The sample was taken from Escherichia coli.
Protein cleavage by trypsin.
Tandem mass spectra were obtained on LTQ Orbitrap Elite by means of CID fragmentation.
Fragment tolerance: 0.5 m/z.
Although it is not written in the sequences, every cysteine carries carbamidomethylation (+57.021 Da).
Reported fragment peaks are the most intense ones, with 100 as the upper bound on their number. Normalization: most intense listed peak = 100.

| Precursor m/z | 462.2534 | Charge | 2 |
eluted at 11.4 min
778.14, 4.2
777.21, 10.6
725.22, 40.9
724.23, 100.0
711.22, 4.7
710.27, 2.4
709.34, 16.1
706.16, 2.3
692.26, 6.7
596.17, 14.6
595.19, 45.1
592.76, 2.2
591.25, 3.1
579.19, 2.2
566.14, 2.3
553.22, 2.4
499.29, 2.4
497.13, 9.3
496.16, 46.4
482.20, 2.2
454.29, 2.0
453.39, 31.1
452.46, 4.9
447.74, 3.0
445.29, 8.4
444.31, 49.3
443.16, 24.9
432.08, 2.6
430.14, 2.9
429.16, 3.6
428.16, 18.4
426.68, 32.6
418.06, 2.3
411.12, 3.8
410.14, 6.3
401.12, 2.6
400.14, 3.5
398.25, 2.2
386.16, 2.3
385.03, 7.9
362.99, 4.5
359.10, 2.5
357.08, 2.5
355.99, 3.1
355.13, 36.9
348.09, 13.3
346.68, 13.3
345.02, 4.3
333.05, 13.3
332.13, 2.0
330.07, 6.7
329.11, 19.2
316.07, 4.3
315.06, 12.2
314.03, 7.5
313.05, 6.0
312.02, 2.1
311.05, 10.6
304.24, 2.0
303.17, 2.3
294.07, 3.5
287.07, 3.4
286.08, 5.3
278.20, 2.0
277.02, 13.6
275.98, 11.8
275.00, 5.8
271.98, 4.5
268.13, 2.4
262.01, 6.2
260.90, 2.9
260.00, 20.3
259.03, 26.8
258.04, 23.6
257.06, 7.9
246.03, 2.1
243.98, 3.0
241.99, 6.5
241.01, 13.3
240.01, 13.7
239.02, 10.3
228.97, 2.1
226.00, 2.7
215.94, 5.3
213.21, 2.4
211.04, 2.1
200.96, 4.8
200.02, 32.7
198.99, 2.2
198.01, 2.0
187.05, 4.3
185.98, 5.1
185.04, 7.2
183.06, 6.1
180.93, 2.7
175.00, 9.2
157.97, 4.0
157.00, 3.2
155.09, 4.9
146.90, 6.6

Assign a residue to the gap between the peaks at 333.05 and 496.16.
The gap is 163.11, which matches tyrosine (Y), residue mass 163.06.

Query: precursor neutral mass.
922.492 Da [(m/z − 1.00728) × 2].

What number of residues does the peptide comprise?
Residue count: 8.

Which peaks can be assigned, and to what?
mz,ion
175.00,y1
246.03,y2
333.05,y3
496.16,y4
595.19,y5
724.23,y6
426.68,y7²⁺
200.02,b2
329.11,b3
428.16,b4
591.25,b5
157.00,y1-H2O
157.97,y1-NH3
315.06,y3-H2O
183.06,b2-NH3
311.05,b3-H2O
410.14,b4-H2O
453.39,precursor-H2O²⁺
429.16,b4 13C
497.13,y4 13C
596.17,y5 13C
725.22,y6 13C

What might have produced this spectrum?
AKEVYSAR
ID confidence: 99%
Alternative assignments: none

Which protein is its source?
Ribosome association toxin RatA (ratA, P0AGL5), residues 151 to 158.

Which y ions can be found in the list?
y1, y2, y3, y4, y5, y6 and y7.